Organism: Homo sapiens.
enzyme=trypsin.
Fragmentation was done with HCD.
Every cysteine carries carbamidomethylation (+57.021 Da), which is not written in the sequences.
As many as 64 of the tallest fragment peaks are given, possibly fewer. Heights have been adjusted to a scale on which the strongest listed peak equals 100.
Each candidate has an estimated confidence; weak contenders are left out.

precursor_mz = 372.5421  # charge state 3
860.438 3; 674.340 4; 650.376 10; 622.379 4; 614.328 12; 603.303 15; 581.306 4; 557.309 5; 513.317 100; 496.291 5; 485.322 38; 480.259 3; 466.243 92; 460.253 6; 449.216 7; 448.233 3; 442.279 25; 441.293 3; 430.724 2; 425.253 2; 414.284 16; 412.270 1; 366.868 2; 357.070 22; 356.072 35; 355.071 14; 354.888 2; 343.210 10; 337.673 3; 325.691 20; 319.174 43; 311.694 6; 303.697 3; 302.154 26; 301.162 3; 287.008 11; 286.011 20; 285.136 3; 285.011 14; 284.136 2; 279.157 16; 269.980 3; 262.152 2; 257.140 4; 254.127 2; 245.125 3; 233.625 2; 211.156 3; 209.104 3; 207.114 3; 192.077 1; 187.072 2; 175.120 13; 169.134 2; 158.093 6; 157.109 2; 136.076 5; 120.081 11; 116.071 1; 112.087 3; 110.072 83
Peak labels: y(1) 175.120, y(2) 262.152, y(3) 319.174, y(4) 466.243, y(4)^2+ 233.625, y(5) 603.303, y(5)^2+ 302.154, y(6) 674.340, y(6)^2+ 337.673, y(8) 860.438, y(8)^2+ 430.724, y(9)^2+ 480.259, b(3) 343.210, b(4) 442.279, b(5) 513.317, b(6) 650.376, b(6)^2+ 325.691, y(1)-H2O 157.109, y(1)-NH3 158.093, y(2)-NH3 245.125, y(3)-H2O 301.162, y(4)-H2O 448.233, y(4)-NH3 449.216, b(4)-NH3 425.253, b(5)-NH3 496.291, a(4) 414.284, a(5) 485.322, a(6) 622.379, parent-NH3^3+ 366.868, int(AH) 209.104, int(HF-CO) 257.140, int(HF) 285.136, imm. H 110.072, imm. R-NH3 112.087, imm. F 120.081
Matches: {"RVSVAHFGSR": 0.99}
PTMs: none; Formula: C48H78N18O13; Calculated mass: 1114.5996 Da; Error: +4.4 ppm; Matched intensity: 74%; Bonds covered: 9 of 9; Source protein: LLGL scribble cell polarity complex component 2 (LLGL2, Q6P1M3); Residues: 845-854; Species: Homo sapiens; Precursor neutral mass: 1114.604 Da; Residues the ladder does not order: none